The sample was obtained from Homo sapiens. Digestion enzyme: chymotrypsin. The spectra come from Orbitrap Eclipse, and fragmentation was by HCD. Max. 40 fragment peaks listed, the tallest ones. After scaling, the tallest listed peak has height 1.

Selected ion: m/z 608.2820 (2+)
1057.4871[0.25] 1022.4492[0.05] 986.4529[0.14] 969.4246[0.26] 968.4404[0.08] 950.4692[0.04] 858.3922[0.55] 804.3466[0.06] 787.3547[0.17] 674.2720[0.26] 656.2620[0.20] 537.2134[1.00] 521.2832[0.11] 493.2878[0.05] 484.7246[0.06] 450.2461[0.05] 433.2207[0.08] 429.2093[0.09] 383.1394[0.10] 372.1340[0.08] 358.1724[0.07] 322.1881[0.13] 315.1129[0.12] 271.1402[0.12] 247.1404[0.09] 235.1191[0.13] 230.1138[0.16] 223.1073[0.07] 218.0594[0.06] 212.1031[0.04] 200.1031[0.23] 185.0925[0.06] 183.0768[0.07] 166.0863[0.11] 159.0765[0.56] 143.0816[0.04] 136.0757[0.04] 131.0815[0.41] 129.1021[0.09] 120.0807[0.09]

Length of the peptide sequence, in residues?
Number of residues: 12.

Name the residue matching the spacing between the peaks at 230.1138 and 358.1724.
The separation is 128.0586, consistent with glutamine (Q) at residue mass 128.0586.

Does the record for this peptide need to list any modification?
Yes. Reportable: carbamidomethylation on C10.

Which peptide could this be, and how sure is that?
SAAQAIHPGC(+57.02)GF (confidence 99%)

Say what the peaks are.
immonium F 120.0807
a2 131.0815
int(AA) 143.0816
b2 159.0765
y1 166.0863
int(AQ) 200.1031
b3-18 212.1031
int(GC(+57.02)) 218.0594
y2 223.1073
b3 230.1138
int(HP) 235.1191
int(AAQ) 271.1402
int(PGC(+57.02)) 315.1129
int(AIH) 322.1881
b4 358.1724
int(PGC(+57.02)G) 372.1340
y3 383.1394
b5 429.2093
int(QAIH) 450.2461
y5 537.2134
y6 674.2720
y7 787.3547
y8 858.3922
y9-17 969.4246
y9 986.4529
y10 1057.4871

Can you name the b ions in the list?
b2, b3, b4 and b5.

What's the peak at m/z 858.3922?
m/z 858.3922 = y8; the last 8 residues (AIHPGCGF), charge 1+.

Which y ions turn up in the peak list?
y1, y2, y3, y5, y6, y7, y8, y9 and y10.

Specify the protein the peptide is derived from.
Methylcrotonoyl-CoA carboxylase subunit alpha, mitochondrial (MCCC1, Q96RQ3), residues 120 to 131.